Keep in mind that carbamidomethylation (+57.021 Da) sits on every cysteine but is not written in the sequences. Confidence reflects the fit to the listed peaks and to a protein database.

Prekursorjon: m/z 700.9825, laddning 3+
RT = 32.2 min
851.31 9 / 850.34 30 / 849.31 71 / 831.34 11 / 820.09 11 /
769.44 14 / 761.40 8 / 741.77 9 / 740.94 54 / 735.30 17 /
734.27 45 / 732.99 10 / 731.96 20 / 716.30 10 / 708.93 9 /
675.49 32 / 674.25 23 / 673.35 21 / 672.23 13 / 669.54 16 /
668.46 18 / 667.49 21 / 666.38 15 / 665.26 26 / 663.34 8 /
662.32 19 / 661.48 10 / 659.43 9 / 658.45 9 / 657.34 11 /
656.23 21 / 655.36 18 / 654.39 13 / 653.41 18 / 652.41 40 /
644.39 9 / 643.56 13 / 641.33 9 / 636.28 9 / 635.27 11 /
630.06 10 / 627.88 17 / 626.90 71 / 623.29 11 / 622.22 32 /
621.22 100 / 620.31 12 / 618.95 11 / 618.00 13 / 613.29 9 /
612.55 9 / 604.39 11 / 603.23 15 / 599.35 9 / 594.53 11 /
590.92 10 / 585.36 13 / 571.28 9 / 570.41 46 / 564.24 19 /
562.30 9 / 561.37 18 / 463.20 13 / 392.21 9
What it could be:
#1 TPM[Oxidation]HHYAGNNLDLGTACGR, 99%
PTMs: oxidation on M3 | Elemental formula: C86H133N29O29S2 | Calculated monoisotopic mass: 2099.9265 Da | Error: -0.4 ppm | Backbone bonds with an ion: 8 of 18 | Observed mass: 2099.926 Da | Residues whose order the peaks leave open: T1-H5, Y6-N10, C17-R19
Ions assigned:
851.31 9 = ? / 850.34 30 = y8 13C / 849.31 71 = y8 / 831.34 11 = ? / 820.09 11 = b15++ /
769.44 14 = b14++ / 761.40 8 = ? / 741.77 9 = ? / 740.94 54 = b13++ / 735.30 17 = y7 13C /
734.27 45 = y7 / 732.99 10 = ? / 731.96 20 = ? / 716.30 10 = ? / 708.93 9 = ? /
675.49 32 = ? / 674.25 23 = ? / 673.35 21 = ? / 672.23 13 = ? / 669.54 16 = ? /
668.46 18 = ? / 667.49 21 = ? / 666.38 15 = ? / 665.26 26 = ? / 663.34 8 = ? /
662.32 19 = ? / 661.48 10 = ? / 659.43 9 = ? / 658.45 9 = ? / 657.34 11 = ? /
656.23 21 = ? / 655.36 18 = ? / 654.39 13 = ? / 653.41 18 = ? / 652.41 40 = ? /
644.39 9 = ? / 643.56 13 = ? / 641.33 9 = ? / 636.28 9 = ? / 635.27 11 = ? /
630.06 10 = ? / 627.88 17 = ? / 626.90 71 = b11++ / 623.29 11 = ? / 622.22 32 = y6 13C /
621.22 100 = y6 / 620.31 12 = b5 / 618.95 11 = ? / 618.00 13 = ? / 613.29 9 = ? /
612.55 9 = ? / 604.39 11 = ? / 603.23 15 = ? / 599.35 9 = ? / 594.53 11 = ? /
590.92 10 = ? / 585.36 13 = ? / 571.28 9 = ? / 570.41 46 = b10++ / 564.24 19 = y5 /
562.30 9 = ? / 561.37 18 = ? / 463.20 13 = y4 / 392.21 9 = y3

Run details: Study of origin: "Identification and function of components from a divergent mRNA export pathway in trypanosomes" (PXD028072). The sample was prepared from Trypanosoma cruzi Dm28c. Sample conditions: strain: Dm28c; treatment: pull-down bait TcSub2. The sample was digested using trypsin. Spectra from LTQ Orbitrap XL ETD. MS2 resolution: low (0.5 m/z tolerance).